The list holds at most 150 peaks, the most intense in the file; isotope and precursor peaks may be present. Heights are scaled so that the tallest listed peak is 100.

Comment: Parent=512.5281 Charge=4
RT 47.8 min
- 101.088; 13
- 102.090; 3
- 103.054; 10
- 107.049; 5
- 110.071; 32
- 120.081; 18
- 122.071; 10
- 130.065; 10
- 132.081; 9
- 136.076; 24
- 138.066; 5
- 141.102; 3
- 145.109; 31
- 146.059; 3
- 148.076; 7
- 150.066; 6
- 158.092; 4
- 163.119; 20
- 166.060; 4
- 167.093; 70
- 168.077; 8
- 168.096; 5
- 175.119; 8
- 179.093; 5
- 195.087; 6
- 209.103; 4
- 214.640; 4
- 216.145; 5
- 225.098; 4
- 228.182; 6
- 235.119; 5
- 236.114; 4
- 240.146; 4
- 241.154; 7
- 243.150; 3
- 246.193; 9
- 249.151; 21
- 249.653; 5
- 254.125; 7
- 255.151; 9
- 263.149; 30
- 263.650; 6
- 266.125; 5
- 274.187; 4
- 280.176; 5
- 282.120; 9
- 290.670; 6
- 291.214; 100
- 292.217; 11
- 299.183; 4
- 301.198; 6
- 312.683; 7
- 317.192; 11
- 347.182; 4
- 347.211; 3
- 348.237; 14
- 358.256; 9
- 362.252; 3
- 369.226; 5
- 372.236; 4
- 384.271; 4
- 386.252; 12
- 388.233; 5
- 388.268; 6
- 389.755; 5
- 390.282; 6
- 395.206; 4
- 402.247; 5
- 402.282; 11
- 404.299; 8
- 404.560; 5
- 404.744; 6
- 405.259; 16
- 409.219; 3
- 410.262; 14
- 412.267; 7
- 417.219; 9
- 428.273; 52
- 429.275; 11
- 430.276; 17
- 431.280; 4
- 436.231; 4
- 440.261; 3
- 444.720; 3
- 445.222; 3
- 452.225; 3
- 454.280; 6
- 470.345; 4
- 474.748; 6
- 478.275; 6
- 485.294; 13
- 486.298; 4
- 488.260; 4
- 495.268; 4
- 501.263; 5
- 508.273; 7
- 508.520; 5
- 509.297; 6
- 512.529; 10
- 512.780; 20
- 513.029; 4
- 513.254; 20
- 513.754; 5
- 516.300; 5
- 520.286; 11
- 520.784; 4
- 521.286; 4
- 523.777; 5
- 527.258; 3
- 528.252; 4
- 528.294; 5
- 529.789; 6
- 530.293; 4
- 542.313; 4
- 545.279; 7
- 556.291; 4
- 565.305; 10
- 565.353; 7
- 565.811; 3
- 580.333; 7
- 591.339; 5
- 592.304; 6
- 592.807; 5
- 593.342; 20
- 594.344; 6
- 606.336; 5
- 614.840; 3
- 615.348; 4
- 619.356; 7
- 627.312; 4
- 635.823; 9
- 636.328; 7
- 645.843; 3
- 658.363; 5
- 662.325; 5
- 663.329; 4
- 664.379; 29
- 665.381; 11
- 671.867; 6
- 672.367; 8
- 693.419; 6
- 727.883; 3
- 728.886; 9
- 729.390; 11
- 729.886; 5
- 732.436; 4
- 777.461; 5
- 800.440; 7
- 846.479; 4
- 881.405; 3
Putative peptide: (itraq4)-ATLYALSH(cam)AVNNYHK(itraq4)
Est. probability: 0.85
Chemical formula: C87[13C]6H143N25[15N]2O25
Theoretical neutral mass: 2046.0890 Da
Matched intensity: 44%
Cleavages seen: 14 of 14
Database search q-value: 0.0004
From protein: Apolipoprotein B-100 (APOB, P04114)
Species: Homo sapiens
Order not shown by the fragments: none
Fragment matches:
- imm. H, 110.071
- imm. Y, 136.076
- tag ion, 145.109
- y2++, 214.640
- b1, 216.145
- y1-NH3, 274.187
- y1, 291.214
- y1 isotope, 292.217
- b2-H2O, 299.183
- b2, 317.192
- y8+++, 395.206
- a3, 402.282
- y2-H2O, 410.262
- b3-H2O, 412.267
- y2, 428.273
- y2 isotope, 429.275
- b3, 430.276
- b3 isotope, 431.280
- int(SH(cam)AV), 452.225
- y7++, 495.268
- precursor-NH3++++, 508.273
- precursor-NH3++++ isotope, 508.520
- precursor++++, 512.529
- precursor++++ isotope, 512.780
- precursor++++ 2nd isotope, 513.029
- b8++, 529.789
- b8++ isotope, 530.293
- b9++, 565.305
- b9++ isotope, 565.811
- y3, 591.339
- y8++, 592.304
- y8++ isotope, 592.807
- b4, 593.342
- b4 isotope, 594.344
- b10++, 614.840
- y9-NH3++, 627.312
- y9++, 635.823
- y9++ isotope, 636.328
- b5, 664.379
- b5 isotope, 665.381
- b11++, 671.867
- b11++ isotope, 672.367
- y11++, 727.883
- b12++, 728.886
- b12++ isotope, 729.390
- b12++ 2nd isotope, 729.886
- b6, 777.461
- b7-H2O, 846.479

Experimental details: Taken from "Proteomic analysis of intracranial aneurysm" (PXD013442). The sample under study is from Homo sapiens. The protease here was trypsin. Fragment spectra were generated by HCD and measured on LTQ Orbitrap.